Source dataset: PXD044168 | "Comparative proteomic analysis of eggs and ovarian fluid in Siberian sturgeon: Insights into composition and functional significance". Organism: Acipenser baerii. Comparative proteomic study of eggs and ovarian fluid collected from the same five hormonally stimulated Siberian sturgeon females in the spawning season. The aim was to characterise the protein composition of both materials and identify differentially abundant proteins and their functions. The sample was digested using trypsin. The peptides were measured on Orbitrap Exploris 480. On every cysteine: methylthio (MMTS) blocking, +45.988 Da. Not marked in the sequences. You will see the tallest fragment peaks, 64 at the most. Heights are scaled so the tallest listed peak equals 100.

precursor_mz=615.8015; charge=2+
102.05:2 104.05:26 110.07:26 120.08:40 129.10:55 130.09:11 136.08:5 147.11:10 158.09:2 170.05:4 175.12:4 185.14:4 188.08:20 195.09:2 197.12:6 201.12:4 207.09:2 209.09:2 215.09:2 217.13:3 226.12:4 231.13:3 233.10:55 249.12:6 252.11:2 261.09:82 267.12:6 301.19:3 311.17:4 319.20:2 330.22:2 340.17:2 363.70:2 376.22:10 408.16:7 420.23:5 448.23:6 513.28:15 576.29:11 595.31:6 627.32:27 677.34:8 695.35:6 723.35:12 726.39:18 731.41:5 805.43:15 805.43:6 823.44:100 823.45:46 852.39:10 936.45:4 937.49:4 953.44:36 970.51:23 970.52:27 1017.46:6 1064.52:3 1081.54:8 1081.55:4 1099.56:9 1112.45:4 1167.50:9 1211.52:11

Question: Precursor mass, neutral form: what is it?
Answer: It is 1229.588 Da, since (m/z − 1.00728) × 2 gives that value.

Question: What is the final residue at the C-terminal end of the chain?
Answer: Lysine, K.

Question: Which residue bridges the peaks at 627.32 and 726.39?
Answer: A gap of 99.07 fits valine (V), residue mass 99.07.

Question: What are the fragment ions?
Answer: 147.11 y1, 319.20 y3, 376.22 y4, 513.28 y5, 627.32 y6, 726.39 y7, 363.70 y7 2+, 823.44 y8, 970.51 y9, 1099.56 y10, 261.09 b2, 408.16 b3, 129.10 y1-H2O, 301.19 y3-H2O, 805.43 y8-H2O, 1081.54 y10-H2O, 233.10 a2, 195.09 internal HG, 252.11 internal NH, 311.17 internal PVN, 448.23 internal PVNH, 576.29 internal PVNHGA, 104.05 imm. M, 110.07 imm. H, 120.08 imm. F

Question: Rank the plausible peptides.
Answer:
- MEFPVNHGATK, high

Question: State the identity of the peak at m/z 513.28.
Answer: The m/z 513.28 peak is y5, meaning the last 5 residues (HGATK), charge 1+.

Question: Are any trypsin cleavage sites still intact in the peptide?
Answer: No, none.